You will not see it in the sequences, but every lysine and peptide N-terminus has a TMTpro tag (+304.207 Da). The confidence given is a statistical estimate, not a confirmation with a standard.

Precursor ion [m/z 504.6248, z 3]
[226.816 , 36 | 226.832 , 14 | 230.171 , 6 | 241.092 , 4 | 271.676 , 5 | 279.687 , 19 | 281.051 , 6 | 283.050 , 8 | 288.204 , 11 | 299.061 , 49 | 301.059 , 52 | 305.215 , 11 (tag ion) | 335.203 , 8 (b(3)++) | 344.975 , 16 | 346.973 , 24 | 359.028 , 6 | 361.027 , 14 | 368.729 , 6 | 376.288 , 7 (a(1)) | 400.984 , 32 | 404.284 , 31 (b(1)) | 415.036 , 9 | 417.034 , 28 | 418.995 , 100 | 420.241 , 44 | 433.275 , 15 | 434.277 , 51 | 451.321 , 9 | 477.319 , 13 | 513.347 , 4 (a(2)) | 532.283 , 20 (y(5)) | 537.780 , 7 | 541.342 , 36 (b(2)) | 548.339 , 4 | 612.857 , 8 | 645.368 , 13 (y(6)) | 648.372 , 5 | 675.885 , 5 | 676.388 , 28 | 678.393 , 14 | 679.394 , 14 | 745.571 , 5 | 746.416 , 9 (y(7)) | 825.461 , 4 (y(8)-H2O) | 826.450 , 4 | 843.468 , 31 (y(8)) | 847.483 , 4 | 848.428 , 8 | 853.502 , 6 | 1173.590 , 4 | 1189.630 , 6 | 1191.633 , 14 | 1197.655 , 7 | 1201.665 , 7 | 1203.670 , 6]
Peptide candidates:
  VHQPTLSAAQR [0.99]
Mods: only the fixed ones; Formula: C59[13C]7H111N19[15N]2O19; Mass error: -1.0 ppm; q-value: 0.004; Residues whose order the peaks leave open: S7-R11

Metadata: The protease used was trypsin. Measured on Orbitrap Fusion Lumos.